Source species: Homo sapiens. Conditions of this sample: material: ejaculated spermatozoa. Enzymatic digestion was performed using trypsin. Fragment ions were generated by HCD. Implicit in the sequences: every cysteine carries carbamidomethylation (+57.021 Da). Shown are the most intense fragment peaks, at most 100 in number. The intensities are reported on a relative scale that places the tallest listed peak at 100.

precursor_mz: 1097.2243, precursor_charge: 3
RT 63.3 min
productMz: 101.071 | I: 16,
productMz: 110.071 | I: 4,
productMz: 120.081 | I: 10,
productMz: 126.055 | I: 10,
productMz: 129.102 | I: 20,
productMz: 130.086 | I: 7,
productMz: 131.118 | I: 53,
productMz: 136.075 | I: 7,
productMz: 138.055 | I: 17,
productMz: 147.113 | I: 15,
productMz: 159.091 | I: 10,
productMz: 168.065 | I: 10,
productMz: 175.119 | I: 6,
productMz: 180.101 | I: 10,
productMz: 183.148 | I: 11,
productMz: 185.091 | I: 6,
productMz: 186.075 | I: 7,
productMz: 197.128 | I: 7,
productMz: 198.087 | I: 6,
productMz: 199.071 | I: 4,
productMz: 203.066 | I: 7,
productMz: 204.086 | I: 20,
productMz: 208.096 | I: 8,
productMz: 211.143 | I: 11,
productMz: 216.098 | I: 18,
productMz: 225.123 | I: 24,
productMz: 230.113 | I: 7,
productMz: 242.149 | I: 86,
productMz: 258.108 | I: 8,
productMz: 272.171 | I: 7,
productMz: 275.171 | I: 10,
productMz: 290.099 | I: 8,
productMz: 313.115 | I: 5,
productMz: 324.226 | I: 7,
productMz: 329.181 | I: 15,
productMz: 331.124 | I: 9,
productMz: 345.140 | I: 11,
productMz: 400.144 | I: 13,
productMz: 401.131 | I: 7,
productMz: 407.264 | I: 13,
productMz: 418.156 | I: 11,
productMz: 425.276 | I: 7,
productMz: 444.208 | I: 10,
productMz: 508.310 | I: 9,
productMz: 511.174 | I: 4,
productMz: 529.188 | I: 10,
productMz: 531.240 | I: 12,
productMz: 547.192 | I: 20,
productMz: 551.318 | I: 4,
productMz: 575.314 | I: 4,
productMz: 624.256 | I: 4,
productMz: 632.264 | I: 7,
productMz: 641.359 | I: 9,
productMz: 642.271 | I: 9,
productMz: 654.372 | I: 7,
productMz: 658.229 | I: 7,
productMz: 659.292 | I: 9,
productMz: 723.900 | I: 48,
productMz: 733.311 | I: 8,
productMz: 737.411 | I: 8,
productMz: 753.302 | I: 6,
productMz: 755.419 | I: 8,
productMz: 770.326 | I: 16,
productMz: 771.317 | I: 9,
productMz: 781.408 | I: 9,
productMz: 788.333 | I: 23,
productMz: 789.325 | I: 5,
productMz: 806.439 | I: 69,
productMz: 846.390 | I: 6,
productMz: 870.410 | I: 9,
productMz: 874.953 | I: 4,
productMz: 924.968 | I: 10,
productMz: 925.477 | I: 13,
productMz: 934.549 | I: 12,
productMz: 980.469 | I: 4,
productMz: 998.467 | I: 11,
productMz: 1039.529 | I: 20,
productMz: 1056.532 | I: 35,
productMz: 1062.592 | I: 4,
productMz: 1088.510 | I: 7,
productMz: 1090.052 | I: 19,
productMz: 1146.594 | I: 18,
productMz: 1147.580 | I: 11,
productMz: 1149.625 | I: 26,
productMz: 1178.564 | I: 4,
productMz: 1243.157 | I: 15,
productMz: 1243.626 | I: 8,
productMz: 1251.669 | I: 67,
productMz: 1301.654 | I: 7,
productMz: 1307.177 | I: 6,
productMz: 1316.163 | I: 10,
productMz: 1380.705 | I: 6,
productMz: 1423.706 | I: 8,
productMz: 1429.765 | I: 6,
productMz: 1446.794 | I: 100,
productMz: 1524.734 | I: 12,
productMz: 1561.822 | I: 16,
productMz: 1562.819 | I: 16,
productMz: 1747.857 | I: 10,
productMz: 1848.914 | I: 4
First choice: LQSDSQEPILTTQTWDPSISQKPSNTFIK (secure, 99%)
Modified residues: none | Molecular formula: C145H229N37O50 | Mass error: -0.1 ppm | Backbone bonds with an ion: 18 of 28 | Source protein: Cilia- and flagella-associated protein 70 (CFAP70, Q5T0N1) | Protein's organism: Homo sapiens | Order not shown by the fragments: L1-Q2, P8-I9, T12-Q13, T14-W15, P17-I19, Q21-K22, P23-N25, F27-I28
Marked peaks:
101.07  imm. Q
120.08  imm. F
129.10  y1-H2O
130.09  y1-NH3
147.11  y1
159.09  imm. W
183.15  int. PI-CO
185.09  int. PS
198.09  int. QS-H2O
203.07  int. SD
211.14  int. PI
216.10  int. QS
225.12  b2-NH3
230.11  int. TQ
242.15  b2
258.11  int. QE
290.10  int. SDS
313.12  int. QSD-H2O
324.23  int. PIL
329.18  b3
331.12  int. QSD
345.14  int. SQE
407.26  y3
418.16  int. QSDS
425.28  int. PILT
444.21  b4
508.31  y4
531.24  b5
575.31  y10²⁺
641.36  int. PSISQK
642.27  b6-NH3
659.29  b6
723.90  y13²⁺
770.33  b7-H2O
771.32  b7-NH3
781.41  y14²⁺
788.33  b7
806.44  y7
924.97  y16²⁺
925.48  y16²⁺ 13C
980.47  b9-H2O
998.47  b9
1039.53  y18²⁺
1062.59  y9
1090.05  y19²⁺
1146.59  y20²⁺
1149.63  y10
1243.16  y22-NH3²⁺
1251.67  y22²⁺
1307.18  y23-H2O²⁺
1429.77  y13-NH3
1446.79  y13
1561.82  y14
1562.82  y14 13C